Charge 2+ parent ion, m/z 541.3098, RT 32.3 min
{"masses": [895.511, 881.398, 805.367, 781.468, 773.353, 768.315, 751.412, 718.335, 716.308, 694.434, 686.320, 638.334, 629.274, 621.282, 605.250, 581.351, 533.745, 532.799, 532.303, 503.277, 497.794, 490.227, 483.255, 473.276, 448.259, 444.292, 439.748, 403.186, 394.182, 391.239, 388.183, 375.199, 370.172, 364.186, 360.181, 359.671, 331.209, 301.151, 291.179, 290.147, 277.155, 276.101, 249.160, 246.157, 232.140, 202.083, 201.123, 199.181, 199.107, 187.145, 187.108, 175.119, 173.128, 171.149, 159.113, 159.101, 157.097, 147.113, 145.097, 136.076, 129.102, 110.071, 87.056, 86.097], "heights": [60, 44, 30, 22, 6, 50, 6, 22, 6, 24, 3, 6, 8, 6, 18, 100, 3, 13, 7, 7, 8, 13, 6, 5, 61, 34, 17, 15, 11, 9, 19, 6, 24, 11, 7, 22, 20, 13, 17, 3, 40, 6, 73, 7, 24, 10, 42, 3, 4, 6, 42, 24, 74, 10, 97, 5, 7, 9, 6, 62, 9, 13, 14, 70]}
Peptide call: SVNSIHLVGR
P(correct): 99%
PTMs: none; Elemental formula: C46H80N16O14; Matched intensity: 62%; Bonds covered: 9 of 9; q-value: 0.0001; Protein: Single-stranded DNA-binding protein 1 (ssb, Q55499); Position in protein: 2-11
Identified fragments: 581.351: y5; 159.113: a2; 173.128: internal SI-CO; 86.097: Imm-L/I; 448.259: y8^2; 895.511: y8; 201.123: internal SI; 187.108: b2; 444.292: y4; 232.140: y2; 175.119: y1; 694.434: y6; 370.172: b4-H2O; 781.468: y7; 331.209: y3; 388.183: b4; 291.179: y5^2; 439.748: y8-NH3^2; 87.056: Imm-N; 301.151: b3; 110.071: Imm-H; 532.799: precursor-NH3^2; 202.083: internal NS; 391.239: y7^2; 129.102: internal VG-CO; 497.794: y9^2; 532.303: precursor-H2O^2; 157.097: internal VG; 751.412: b7; 483.255: b5-H2O

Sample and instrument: Taxonomy: Synechocystis sp. PCC 6803 substr. GT-S. Experimental condition: treatment: BS3 chemical cross-linking. Proteolytic enzyme: trypsin. The measurements were made on Q Exactive HF.